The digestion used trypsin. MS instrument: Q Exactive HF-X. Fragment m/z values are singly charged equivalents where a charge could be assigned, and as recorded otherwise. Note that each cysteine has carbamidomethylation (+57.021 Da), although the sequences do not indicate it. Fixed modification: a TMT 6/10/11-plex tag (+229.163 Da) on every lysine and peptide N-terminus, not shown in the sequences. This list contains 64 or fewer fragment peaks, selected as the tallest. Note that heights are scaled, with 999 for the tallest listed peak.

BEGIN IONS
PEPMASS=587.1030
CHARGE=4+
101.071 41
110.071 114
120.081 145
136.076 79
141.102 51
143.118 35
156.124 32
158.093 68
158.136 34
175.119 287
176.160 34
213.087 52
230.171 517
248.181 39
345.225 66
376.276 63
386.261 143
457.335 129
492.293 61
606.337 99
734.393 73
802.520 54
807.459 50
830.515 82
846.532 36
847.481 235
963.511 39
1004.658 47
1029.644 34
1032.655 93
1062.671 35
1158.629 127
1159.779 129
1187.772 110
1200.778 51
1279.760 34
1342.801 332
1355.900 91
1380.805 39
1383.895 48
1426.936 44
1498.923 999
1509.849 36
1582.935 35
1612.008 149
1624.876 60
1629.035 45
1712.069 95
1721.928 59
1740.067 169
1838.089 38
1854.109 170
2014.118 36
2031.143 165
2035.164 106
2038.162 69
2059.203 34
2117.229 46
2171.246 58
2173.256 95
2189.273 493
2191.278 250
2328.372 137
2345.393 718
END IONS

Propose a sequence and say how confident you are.
NKEKPVDLQNFGLR, 99%

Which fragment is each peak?
immonium Q = 101.071; immonium F = 120.081; y1-NH3 = 158.093; y1 = 175.119; whole tag = 230.171; y3 = 345.225; y4 = 492.293; y5 = 606.337; y6 = 734.393; a3 = 802.520; b3 = 830.515; y7 = 847.481; y10 = 1158.629; a4 = 1159.779; b4 = 1187.772; a6 = 1355.900; b6 = 1383.895; b7 = 1498.923; b8 = 1612.008; a9 = 1712.069; b9 = 1740.067; b10 = 1854.109; precursor = 2345.393

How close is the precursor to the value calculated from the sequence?
The deviation from the calculated m/z of 587.1032 is -0.3 ppm.